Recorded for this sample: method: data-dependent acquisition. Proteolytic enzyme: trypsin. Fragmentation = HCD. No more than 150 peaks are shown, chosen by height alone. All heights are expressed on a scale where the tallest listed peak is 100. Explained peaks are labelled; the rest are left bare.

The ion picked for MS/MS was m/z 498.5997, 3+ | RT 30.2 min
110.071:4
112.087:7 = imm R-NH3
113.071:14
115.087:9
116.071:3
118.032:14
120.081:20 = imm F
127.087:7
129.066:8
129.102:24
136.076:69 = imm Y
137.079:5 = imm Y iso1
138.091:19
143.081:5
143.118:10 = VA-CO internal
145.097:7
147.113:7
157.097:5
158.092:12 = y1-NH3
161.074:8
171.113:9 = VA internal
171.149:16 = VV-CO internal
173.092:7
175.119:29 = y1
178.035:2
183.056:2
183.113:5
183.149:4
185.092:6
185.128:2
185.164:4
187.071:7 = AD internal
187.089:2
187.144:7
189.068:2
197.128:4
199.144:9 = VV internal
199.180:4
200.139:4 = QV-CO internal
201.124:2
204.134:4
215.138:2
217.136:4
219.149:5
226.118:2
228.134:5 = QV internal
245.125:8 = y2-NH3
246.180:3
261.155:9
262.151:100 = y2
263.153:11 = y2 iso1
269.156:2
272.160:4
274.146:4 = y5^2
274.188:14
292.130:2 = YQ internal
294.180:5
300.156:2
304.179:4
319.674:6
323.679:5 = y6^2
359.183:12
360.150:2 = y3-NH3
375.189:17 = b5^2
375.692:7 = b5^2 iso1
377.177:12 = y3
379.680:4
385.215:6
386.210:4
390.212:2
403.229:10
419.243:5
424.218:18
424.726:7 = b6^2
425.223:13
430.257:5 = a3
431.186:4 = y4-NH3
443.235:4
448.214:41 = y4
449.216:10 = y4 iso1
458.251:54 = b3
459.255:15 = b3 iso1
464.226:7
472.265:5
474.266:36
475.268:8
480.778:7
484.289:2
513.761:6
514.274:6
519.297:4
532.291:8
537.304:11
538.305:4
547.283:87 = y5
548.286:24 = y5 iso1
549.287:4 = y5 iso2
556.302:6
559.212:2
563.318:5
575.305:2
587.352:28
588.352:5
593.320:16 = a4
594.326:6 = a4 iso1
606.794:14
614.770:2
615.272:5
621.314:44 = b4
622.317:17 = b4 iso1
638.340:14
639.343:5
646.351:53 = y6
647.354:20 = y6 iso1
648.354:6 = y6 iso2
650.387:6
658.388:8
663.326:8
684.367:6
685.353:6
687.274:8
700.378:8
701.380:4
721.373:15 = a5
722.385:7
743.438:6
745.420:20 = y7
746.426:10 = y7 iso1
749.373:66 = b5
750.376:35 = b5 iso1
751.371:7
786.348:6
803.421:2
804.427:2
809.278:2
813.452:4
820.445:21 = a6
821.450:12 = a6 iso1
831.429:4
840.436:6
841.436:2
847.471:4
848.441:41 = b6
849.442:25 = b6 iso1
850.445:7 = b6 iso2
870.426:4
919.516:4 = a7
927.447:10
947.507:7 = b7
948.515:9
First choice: [Carbamidomethyl]-RPFYQVVVADSR [65%]; alternatively something unlisted [35%]
Neutral mass: 1492.777 Da